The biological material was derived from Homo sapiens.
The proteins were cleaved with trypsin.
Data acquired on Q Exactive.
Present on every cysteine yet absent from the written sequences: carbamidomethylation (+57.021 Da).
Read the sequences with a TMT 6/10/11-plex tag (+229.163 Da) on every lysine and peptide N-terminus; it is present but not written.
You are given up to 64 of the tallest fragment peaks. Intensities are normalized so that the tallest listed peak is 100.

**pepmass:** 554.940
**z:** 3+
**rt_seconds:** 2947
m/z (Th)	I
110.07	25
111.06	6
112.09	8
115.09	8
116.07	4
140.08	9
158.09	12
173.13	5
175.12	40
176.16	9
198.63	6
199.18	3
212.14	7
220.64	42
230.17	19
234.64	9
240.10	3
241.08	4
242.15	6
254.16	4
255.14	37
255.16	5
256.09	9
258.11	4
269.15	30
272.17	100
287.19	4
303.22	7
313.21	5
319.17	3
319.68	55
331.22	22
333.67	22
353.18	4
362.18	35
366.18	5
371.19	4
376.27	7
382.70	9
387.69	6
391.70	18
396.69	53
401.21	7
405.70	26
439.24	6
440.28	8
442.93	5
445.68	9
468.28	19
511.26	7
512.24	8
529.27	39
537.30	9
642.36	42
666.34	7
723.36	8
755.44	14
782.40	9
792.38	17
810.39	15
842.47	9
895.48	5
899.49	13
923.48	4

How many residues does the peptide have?
Number of residues: 12.

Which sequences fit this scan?
THS(+79.97)EGSLLQEPR (confidence 0.99)

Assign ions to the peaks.
272.17 → y2
642.36 → y5
175.12 → y1
529.27 → y4
255.14 → y2-NH3
362.18 → b5-H3PO4(2+)
269.15 → b3-H3PO4(2+)
405.70 → b6-H3PO4(2+)
110.07 → immonium H
333.67 → b4-H3PO4(2+)
331.22 → b1
468.28 → b2
230.17 → cleaved tag
810.39 → b6-H3PO4
755.44 → y6
899.49 → y8
158.09 → y1-NH3
234.64 → b2(2+)
537.30 → b3-H3PO4
445.68 → b6-H2O(2+)
842.47 → y7
112.09 → immonium R-NH3
512.24 → y4-NH3
723.36 → b5-H3PO4
440.28 → a2
303.22 → a1
666.34 → b4-H3PO4
401.21 → y3
511.26 → y4-H2O
242.15 → int LQ
258.11 → int QE
371.19 → int LQE
923.48 → b7-H3PO4
353.18 → int LQE-H2O
254.16 → y2-H2O
240.10 → int QE-H2O

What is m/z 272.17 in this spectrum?
m/z 272.17 represents y2, namely the last 2 residues (PR), charge 1+.

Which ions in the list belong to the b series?
b1 and b2.